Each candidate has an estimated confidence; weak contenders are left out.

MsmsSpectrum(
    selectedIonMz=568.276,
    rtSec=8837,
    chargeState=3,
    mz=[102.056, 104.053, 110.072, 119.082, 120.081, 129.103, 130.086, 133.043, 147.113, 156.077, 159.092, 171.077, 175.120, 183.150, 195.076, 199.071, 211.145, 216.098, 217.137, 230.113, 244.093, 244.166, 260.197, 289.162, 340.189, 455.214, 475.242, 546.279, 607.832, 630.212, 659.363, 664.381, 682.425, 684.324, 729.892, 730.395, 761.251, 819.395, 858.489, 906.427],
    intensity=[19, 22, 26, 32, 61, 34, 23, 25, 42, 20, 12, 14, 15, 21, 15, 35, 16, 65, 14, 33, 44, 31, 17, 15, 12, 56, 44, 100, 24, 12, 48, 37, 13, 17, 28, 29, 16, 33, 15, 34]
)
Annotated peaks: 102.056 is immonium E | 133.043 is immonium C(cam) | 159.092 is immonium W | 175.120 is y1 | 230.113 is b2 | 289.162 is y2 | 340.189 is int(PLE) | 455.214 is int(PLED) | 475.242 is y3 | 546.279 is y4 | 659.363 is y5 | 684.324 is b6 | 819.395 is y6 | 906.427 is y7
Proposed sequence: TQPLEDISC(cam)IAWNR
How sure: 90%
Lower-ranked matches: nothing close
Modifications: carbamidomethylation on C9 | Molecular formula: C73H115N21O24S | Calculated monoisotopic mass: 1701.8145 Da | Intensity explained: 40% | Bonds covered: 9 of 13 | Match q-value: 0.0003 | Protein's organism: Gallus gallus | Residues the ladder does not order: T1-Q2, P3-D6

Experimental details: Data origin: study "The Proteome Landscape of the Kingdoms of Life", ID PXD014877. Sample conditions: organism: Gallus gallus; fraction: high-pH fraction 7. Enzymatic digestion was performed using trypsin. Peptides were fragmented with HCD and the spectra were recorded on Q Exactive.